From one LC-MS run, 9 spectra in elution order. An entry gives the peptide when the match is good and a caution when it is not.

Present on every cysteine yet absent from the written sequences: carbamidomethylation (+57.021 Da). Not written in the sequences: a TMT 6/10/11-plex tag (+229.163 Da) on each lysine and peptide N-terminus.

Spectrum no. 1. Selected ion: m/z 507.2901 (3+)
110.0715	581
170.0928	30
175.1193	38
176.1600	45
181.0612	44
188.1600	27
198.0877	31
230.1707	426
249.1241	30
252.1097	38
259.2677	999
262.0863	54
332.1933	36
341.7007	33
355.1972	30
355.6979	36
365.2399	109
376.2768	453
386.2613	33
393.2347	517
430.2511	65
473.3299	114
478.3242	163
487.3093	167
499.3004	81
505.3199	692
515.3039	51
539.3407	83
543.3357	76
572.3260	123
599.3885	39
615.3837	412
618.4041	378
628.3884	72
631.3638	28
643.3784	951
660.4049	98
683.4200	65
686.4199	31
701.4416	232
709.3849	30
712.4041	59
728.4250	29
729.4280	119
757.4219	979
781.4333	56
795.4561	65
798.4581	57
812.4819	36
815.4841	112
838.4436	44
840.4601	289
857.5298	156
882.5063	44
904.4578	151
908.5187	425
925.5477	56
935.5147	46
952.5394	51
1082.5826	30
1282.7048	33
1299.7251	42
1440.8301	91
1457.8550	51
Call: not identified
Observed mass: 1518.848 Da

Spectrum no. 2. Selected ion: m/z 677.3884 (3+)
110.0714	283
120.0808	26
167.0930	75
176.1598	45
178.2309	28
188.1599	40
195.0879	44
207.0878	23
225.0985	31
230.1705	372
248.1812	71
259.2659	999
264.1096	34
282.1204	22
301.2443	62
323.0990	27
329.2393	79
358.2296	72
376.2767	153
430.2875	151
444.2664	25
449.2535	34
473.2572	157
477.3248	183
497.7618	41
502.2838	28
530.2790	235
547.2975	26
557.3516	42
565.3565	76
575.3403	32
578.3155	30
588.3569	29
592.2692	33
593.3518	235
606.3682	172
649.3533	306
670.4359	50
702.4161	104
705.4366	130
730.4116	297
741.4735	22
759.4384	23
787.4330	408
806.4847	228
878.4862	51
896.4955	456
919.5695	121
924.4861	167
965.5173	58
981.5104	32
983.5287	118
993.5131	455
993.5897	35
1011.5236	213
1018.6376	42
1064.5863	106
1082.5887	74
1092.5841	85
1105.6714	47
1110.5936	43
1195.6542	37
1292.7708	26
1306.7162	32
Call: VTYHGHSVITVETK isolated at M+1 (very strong)
Calculated mass: 2028.1410 Da | Intensity explained: 65% | From protein: UPF0173 metal-dependent hydrolase YtkL (ytkL, Q795U4) | Observed mass: 2029.143 Da (M+1 peak)
Fragment ions: imm H = 110.0714, int(HG-CO) = 167.0930, int(HG) = 195.0879, int(HS-H2O) = 207.0878, int(HS) = 225.0985, tag ion = 230.1705, int(GHS-H2O) = 264.1096, int(GHS) = 282.1204, a1 = 301.2443, b1 = 329.2393, y1 = 376.2767, b2 = 430.2875, y2 = 477.3248, a3 = 565.3565, b3-H2O = 575.3403, y3-H2O = 588.3569, b3 = 593.3518, y3 = 606.3682, a4 = 702.4161, y4 = 705.4366, b4 = 730.4116, a5 = 759.4384, b5 = 787.4330, y5 = 806.4847, a6 = 896.4955, y6 = 919.5695, b6 = 924.4861, a7 = 983.5287, b7-H2O = 993.5131, b7 = 1011.5236, y7 = 1018.6376, b8-H2O = 1092.5841, y8 = 1105.6714, b8 = 1110.5936, b10-H2O = 1306.7162

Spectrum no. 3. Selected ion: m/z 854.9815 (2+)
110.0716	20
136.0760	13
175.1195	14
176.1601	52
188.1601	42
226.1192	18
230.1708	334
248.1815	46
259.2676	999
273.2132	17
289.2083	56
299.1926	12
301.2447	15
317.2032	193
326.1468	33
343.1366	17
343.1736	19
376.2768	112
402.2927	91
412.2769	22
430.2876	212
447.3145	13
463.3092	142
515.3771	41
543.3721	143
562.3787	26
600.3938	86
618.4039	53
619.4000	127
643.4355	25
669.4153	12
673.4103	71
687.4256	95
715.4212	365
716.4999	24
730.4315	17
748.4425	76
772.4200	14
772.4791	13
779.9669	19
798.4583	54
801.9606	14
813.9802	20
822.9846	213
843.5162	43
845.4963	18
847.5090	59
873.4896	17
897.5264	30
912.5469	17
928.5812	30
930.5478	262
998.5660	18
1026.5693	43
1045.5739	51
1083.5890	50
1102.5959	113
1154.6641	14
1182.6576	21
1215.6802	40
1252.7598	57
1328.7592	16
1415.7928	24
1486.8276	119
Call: SLLGN(+0.98)M(+15.99)VEGVSK (very strong)
Calculated mass: 1707.9483 Da | Intensity explained: 61% | From protein: Large ribosomal subunit protein uL6 (rplF, P46898) | Observed mass: 1707.948 Da
Fragment ions: tag ion = 230.1708, a1 = 289.2083, b1 = 317.2032, y1 = 376.2768, a2 = 402.2927, b2-H2O = 412.2769, b2 = 430.2876, y2 = 463.3092, a3 = 515.3771, b3 = 543.3721, y3 = 562.3787, b4 = 600.3938, y4 = 619.4000, a5 = 687.4256, b5 = 715.4212, y5-H2O = 730.4315, y5 = 748.4425, b6-CH4SO = 798.4583, parent-CH4SO^2+ = 822.9846, y6 = 847.5090, b7-CH4SO = 897.5264, y7-CH4SO = 930.5478, b8-CH4SO = 1026.5693, y8-CH4SO = 1045.5739, b9-CH4SO = 1083.5890, y9-CH4SO = 1102.5959, b10-CH4SO = 1182.6576, y10-CH4SO = 1215.6802, y11-CH4SO = 1328.7592

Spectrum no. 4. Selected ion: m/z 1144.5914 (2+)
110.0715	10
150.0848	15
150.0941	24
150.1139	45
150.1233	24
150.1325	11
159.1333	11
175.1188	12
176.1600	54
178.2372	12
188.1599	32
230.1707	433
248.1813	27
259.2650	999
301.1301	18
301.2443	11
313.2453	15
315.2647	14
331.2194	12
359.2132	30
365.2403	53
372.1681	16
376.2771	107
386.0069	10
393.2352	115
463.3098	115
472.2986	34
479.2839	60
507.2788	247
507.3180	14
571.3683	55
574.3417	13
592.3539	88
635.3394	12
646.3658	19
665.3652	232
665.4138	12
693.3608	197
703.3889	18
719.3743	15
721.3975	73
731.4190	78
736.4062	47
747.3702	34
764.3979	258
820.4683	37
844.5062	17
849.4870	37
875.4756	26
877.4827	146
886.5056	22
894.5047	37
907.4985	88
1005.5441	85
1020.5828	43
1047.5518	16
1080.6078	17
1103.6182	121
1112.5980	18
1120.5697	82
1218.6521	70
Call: YNWALQN(+0.98)M(+15.99)ISVEESK isolated at M+1 (strong)
Calculated mass: 2286.1608 Da | Intensity explained: 62% | From protein: Spore coat protein S (cotS, P46914) | Observed mass: 2287.168 Da (M+1 peak)
Fragment ions: tag ion = 230.1707, int(NW) = 301.1301, a1 = 365.2403, int(NWA) = 372.1681, y1 = 376.2771, b1 = 393.2352, y2 = 463.3098, a2 = 479.2839, b2 = 507.2788, y3-H2O = 574.3417, y3 = 592.3539, a3 = 665.3652, b3 = 693.3608, y4-H2O = 703.3889, y4 = 721.3975, a4 = 736.4062, b4-NH3 = 747.3702, b4 = 764.3979, y5 = 820.4683, a5 = 849.4870, b5 = 877.4827, y6 = 907.4985, b6 = 1005.5441, y7 = 1020.5828, y8-CH4SO = 1103.6182, b7 = 1120.5697, y9-CH4SO = 1218.6521

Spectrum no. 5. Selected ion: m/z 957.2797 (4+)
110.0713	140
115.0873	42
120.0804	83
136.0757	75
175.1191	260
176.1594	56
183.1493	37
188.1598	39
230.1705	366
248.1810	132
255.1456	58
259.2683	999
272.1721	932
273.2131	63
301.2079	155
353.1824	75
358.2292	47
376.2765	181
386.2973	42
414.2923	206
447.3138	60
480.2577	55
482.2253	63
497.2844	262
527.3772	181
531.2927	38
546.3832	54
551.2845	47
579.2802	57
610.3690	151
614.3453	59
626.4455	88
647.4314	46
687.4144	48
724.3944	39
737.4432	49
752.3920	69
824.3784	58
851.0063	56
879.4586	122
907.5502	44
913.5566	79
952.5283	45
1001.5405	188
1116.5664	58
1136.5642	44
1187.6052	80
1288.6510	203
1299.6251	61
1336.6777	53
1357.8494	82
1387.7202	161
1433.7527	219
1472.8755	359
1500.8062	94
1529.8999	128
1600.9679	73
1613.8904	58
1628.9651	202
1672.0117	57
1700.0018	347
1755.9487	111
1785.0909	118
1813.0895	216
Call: QVSTILKEN(+0.98)GVALPPASPEPPTADLNDIPPGAR isolated at M+2 (strong)
Calculated mass: 3823.0773 Da | Intensity explained: 37% | From protein: Uncharacterized protein YvdQ (yvdQ, O06998) | Observed mass: 3825.090 Da (M+2 peak)
Fragment ions: y1 = 175.1191, tag ion = 230.1705, int(PPAS) = 353.1824, b1 = 358.2292, y5-NH3 = 480.2577, int(PASPE) = 482.2253, y5 = 497.2844, int(PPASPE) = 579.2802, y6 = 610.3690, y9 = 952.5283, y13 = 1336.6777, b8 = 1357.8494, y14 = 1433.7527, b9 = 1472.8755, b10 = 1529.8999, a11 = 1600.9679, b11 = 1628.9651, a12 = 1672.0117, b12 = 1700.0018, a13 = 1785.0909, b13 = 1813.0895

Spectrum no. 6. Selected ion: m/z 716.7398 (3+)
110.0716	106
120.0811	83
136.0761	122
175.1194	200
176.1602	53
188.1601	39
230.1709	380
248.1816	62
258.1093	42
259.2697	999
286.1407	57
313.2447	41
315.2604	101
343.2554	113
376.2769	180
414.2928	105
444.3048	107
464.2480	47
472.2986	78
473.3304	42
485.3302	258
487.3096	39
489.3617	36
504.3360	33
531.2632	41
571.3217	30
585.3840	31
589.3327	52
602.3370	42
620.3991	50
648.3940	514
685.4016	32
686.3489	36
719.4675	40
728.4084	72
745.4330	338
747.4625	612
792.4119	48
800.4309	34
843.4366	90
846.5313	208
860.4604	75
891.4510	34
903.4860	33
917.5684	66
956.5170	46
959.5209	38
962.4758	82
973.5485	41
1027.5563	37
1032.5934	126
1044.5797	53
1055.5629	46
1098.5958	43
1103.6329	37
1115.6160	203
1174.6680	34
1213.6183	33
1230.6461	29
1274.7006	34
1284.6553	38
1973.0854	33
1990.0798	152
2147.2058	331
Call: LAAYVVADAAIDTAELRR isolated at M+1 (very strong)
Calculated mass: 2146.1949 Da | Intensity explained: 64% | From protein: Dimodular nonribosomal peptide synthase (dhbF, P45745) | Observed mass: 2147.198 Da (M+1 peak)
Fragment ions: imm Y = 136.0761, y1 = 175.1194, tag ion = 230.1709, int(ADA) = 258.1093, int(VAD) = 286.1407, a1 = 315.2604, b1 = 343.2554, b2 = 414.2928, y3 = 444.3048, b3 = 485.3302, a4 = 620.3991, b4 = 648.3940, a5 = 719.4675, y6-NH3 = 728.4084, y6 = 745.4330, b5 = 747.4625, y7-NH3 = 843.4366, b6 = 846.5313, y7 = 860.4604, b7 = 917.5684, y8-NH3 = 956.5170, y8 = 973.5485, y9-NH3 = 1027.5563, b8 = 1032.5934, y9 = 1044.5797, y10-NH3 = 1098.5958, b9 = 1103.6329, y10 = 1115.6160, b10 = 1174.6680, y11-NH3 = 1213.6183, y11 = 1230.6461, y12-NH3 = 1284.6553, b17 = 1973.0854, parent = 2147.2058

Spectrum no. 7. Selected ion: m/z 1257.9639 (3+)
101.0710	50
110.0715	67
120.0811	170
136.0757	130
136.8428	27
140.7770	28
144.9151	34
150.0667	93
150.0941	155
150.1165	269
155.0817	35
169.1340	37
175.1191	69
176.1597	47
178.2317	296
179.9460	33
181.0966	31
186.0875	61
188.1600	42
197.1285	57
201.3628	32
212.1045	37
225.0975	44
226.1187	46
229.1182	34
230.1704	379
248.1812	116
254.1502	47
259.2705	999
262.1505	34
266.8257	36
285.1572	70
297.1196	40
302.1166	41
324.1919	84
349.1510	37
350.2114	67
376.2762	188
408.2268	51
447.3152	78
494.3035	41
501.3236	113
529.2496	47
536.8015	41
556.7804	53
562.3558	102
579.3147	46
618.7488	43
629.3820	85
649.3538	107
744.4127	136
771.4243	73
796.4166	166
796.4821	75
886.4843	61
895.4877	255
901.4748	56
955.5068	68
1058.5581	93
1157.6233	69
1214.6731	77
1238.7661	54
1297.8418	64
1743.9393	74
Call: GYQAFVYVPVGFVADHLEVLYDNDYECK isolated at M+3 (strong)
Calculated mass: 3767.8587 Da | Intensity explained: 29% | From protein: Coproporphyrin III ferrochelatase (cpfC, P32396) | Observed mass: 3770.870 Da (M+3 peak)
Fragment ions: imm Q = 101.0710, imm H = 110.0715, imm F = 120.0811, imm Y = 136.0757, tag ion = 230.1704, int(PVG) = 254.1502, y1 = 376.2762, y6^2+ = 529.2496, b4 = 649.3538, b5 = 796.4166, b6 = 895.4877, b7 = 1058.5581, b8 = 1157.6233

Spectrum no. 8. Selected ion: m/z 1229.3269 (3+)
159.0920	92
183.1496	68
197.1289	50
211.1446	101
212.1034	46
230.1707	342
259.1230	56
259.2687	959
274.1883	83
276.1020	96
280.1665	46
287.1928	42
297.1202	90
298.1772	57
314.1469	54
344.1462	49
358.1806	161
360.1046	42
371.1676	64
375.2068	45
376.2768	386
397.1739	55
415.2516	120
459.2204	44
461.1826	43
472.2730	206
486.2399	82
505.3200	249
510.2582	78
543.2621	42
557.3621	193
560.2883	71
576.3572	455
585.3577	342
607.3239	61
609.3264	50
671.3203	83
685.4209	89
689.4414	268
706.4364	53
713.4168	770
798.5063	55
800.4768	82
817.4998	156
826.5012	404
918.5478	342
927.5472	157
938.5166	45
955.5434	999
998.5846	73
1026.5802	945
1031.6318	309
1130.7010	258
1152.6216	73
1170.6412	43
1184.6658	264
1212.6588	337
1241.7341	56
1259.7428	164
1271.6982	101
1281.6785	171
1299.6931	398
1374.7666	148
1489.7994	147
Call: GQGIQLEAWSPLM(+15.99)QGQLLDN(+0.98)EVLTQIAEK isolated at M+1 (strong)
Calculated mass: 3683.9486 Da | Intensity explained: 84% | From protein: Glyoxal reductase (yvgN, O32210) | Observed mass: 3684.959 Da (M+1 peak)
Fragment ions: imm W = 159.0920, int(PL-CO) = 183.1496, int(PL) = 211.1446, tag ion = 230.1707, int(M(+15.99)Q) = 276.1020, y3-NH3^2+ = 280.1665, b1 = 287.1928, int(SPL) = 298.1772, int(QGQ) = 314.1469, int(LDN(+0.98)) = 344.1462, int(PLM(+15.99)) = 358.1806, int(DN(+0.98)E) = 360.1046, y1 = 376.2768, b2 = 415.2516, int(M(+15.99)QGQ) = 461.1826, b3 = 472.2730, int(PLM(+15.99)Q) = 486.2399, y2 = 505.3200, int(PLM(+15.99)QG) = 543.2621, a4 = 557.3621, y3 = 576.3572, b4 = 585.3577, int(PLM(+15.99)QGQ) = 671.3203, a5 = 685.4209, y4 = 689.4414, b5 = 713.4168, a6 = 798.5063, y5-NH3 = 800.4768, y5 = 817.4998, b6 = 826.5012, y6 = 918.5478, a7 = 927.5472, b7-NH3 = 938.5166, b7 = 955.5434, a8 = 998.5846, b8 = 1026.5802, y7 = 1031.6318, y8 = 1130.7010, a9 = 1184.6658, b9 = 1212.6588, y9-H2O = 1241.7341, y9 = 1259.7428, a10 = 1271.6982, b10-H2O = 1281.6785, b10 = 1299.6931, y10 = 1374.7666, y11 = 1489.7994

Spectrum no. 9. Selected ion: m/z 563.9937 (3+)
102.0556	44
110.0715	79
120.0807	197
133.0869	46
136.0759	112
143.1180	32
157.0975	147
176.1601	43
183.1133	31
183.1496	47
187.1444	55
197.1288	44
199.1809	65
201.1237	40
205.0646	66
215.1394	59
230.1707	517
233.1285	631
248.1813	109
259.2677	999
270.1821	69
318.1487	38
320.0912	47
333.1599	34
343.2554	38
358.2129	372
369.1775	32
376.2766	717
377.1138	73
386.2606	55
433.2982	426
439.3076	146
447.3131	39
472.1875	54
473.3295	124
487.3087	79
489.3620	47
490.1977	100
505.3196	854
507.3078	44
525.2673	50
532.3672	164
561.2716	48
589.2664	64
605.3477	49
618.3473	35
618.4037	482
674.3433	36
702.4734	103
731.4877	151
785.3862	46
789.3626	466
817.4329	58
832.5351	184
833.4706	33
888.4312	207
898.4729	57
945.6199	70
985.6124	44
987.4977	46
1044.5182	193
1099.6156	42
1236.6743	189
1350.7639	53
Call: EWEDVVGLVGK isolated at M+1 (very strong)
Calculated mass: 1687.9551 Da | Intensity explained: 31% | From protein: Probable cytosol aminopeptidase (pepA, O32106) | Observed mass: 1688.959 Da (M+1 peak)
Fragment ions: imm E = 102.0556, tag ion = 230.1707, int(VGL) = 270.1821, y1 = 376.2766, y2 = 433.2982, y3 = 532.3672, y5 = 702.4734, b4 = 789.3626, b5 = 888.4312, b6 = 987.4977, b7 = 1044.5182

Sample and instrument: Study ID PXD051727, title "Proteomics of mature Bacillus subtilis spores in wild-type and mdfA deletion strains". Taxonomy: Bacillus subtilis PY79. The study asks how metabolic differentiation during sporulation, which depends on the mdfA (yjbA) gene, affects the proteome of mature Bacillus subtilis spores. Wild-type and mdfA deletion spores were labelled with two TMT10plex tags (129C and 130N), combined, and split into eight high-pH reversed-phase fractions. Experimental condition: strain: PY79; material: mature spores; extract: high pH reversed-phase peptide fraction; fraction: 4. Digestion was done with trypsin. The mass spectrometer used for acquisition was Orbitrap Fusion.